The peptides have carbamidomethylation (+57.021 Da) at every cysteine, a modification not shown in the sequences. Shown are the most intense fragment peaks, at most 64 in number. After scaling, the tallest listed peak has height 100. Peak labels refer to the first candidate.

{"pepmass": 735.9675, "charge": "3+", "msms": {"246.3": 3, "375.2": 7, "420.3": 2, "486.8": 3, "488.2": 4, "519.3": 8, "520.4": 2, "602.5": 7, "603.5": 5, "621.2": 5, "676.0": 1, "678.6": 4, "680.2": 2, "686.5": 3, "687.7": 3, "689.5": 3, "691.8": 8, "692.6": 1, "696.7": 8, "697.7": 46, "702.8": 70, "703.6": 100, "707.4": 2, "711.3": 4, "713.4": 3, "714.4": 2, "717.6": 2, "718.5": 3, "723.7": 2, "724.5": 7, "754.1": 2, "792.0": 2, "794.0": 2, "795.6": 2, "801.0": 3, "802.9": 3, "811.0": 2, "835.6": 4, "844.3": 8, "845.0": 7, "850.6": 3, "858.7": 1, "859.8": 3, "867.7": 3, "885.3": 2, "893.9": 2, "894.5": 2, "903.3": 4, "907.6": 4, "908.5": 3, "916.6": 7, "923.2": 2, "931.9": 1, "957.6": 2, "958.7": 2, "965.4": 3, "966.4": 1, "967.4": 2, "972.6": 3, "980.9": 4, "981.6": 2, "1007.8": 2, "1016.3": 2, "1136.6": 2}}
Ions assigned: 246.3 is y2; 375.2 is y3; 486.8 is y9-98^2+; 488.2 is y4; 519.3 is b4; 520.4 is b4 13C; 602.5 is y5; 621.2 is y11^2+; 689.5 is b13-98^2+; 703.6 is precursor-98^3+; 713.4 is y6-18; 754.1 is b14-98^2+; 795.6 is y15-98^2+; 801.0 is y14^2+; 802.9 is b14^2+; 844.3 is y15^2+; 859.8 is b15^2+; 893.9 is y16^2+; 903.3 is y8; 916.6 is b16^2+; 965.4 is b8; 966.4 is b8 13C; 967.4 is b18-98^2+; 980.9 is b17^2+
Suggested sequence: KYQVSEDDGNS[Phospho]GDENLEAR
ID confidence: 99%
Alternatives: none in contention
Mods: phosphorylation on S11; Calculated monoisotopic mass: 2204.8859 Da; Matched intensity: 46%; Cleavages seen: 9 of 18

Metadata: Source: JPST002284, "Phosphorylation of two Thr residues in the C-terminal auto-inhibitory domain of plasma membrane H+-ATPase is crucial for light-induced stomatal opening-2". Source organism: Arabidopsis thaliana. Experimental condition: material: guard cell protoplasts; extract: phosphopeptide enrichment (HAMMOC titania). The digest was prepared with trypsin. Mass spectrometer: LTQ Orbitrap. Fragment m/z values are accurate only to about 0.5.